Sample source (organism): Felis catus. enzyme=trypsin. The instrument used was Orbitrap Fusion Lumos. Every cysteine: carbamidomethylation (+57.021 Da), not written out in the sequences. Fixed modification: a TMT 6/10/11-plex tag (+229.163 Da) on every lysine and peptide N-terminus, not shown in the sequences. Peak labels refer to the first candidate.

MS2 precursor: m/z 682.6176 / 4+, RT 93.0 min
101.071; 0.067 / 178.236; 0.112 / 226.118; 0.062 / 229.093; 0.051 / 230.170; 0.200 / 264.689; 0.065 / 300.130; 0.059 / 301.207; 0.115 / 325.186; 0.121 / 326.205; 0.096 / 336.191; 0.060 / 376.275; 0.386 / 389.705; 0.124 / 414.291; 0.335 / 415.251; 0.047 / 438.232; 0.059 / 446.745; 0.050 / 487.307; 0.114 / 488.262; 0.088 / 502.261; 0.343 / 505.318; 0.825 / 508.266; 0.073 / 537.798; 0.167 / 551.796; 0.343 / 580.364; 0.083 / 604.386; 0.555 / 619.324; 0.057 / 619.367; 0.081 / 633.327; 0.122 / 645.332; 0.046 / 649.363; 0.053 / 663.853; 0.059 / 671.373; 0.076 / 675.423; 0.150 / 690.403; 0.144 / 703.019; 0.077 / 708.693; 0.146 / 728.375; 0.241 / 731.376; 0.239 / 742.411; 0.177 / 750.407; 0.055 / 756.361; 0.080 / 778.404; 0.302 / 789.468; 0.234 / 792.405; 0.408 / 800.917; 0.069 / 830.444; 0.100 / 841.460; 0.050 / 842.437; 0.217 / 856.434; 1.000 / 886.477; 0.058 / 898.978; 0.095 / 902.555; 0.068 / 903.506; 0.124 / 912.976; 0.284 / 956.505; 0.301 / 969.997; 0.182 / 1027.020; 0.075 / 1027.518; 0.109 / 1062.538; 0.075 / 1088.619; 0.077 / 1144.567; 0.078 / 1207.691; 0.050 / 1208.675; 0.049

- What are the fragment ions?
  856.434,b13++
505.318,y2
604.386,y3
792.405,b12++
376.275,y1
414.291,b2
956.505,b7
912.976,b14++
728.375,b11++
789.468,y5
230.170,whole tag
969.997,b15++
742.411,b5
675.423,y4
903.506,y6
301.207,b1
487.307,y2-H2O
1027.518,b16++ M+1
671.373,b4
1027.020,b16++
1062.538,b17++
101.071,imm. Q
300.130,internal NNA
663.853,b10++
886.477,y13++
229.093,internal NN

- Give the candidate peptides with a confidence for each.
  ALPCAVDVRDEQQINNAVEK [firm, 99%]

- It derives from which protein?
  Hydroxysteroid dehydrogenase-like protein 2 (HSDL2, A0ABI7WWQ2), residues 70 to 89.

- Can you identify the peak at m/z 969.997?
  At m/z 969.997: b15++, corresponding to the first 15 residues (ALPCAVDVRDEQQIN), charge 2+.

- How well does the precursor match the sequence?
  Calculation gives m/z 682.6180, hence an error of -0.5 ppm.